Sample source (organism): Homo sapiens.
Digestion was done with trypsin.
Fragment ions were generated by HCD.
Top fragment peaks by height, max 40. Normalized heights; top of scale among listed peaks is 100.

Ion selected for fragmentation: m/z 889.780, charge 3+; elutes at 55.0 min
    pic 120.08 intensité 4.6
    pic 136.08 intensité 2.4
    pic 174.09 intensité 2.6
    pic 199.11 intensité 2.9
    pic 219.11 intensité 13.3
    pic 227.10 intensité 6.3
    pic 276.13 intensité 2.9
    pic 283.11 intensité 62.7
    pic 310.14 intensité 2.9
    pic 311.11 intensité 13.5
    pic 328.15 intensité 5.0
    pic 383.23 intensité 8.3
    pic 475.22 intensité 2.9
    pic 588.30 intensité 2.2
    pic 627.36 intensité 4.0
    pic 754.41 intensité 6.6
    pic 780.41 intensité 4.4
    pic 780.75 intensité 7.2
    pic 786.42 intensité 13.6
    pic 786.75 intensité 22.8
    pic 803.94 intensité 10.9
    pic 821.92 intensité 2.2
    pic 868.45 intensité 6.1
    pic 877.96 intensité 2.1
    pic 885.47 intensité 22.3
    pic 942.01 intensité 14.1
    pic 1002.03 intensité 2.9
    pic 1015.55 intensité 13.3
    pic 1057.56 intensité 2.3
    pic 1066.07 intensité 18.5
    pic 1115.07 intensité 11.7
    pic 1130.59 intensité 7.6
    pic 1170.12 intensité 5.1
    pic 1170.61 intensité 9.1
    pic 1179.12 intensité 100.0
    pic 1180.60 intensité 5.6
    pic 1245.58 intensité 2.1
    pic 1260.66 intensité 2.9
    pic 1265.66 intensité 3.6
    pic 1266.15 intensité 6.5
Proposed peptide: M(+15.99)YPETFLYVTSSAGIRQAFREGK
Reliability: 0.90
Close rivals: none in contention
PTMs: oxidation on M1
Matched intensity: 85%
Source protein: Dipeptidase 1 (DPEP1, P16444)
Protein positions: 111-133
Organism: Homo sapiens
Order not shown by the fragments: T10-K23
Ion assignments: 120.08 [immonium F], 136.08 [immonium Y], 199.11 [int(PE-CO)], 219.11 [int(AF)], 227.10 [int(PE)], 283.11 [a2+], 310.14 [int(PET-H2O)], 311.11 [b2+], 328.15 [int(PET)], 475.22 [int(PETF)], 588.30 [int(PETFL)], 754.41 [y14++], 786.42 [y21+++], 786.75 [y21+++ isotope], 803.94 [y15++], 868.45 [precursor-CH4SO+++], 885.47 [y16++], 942.01 [y17++], 1015.55 [y18++], 1057.56 [y19-NH3++], 1066.07 [y19++], 1130.59 [y20++], 1170.12 [y21-H2O++], 1170.61 [y21-NH3++], 1179.12 [y21++], 1260.66 [y22++]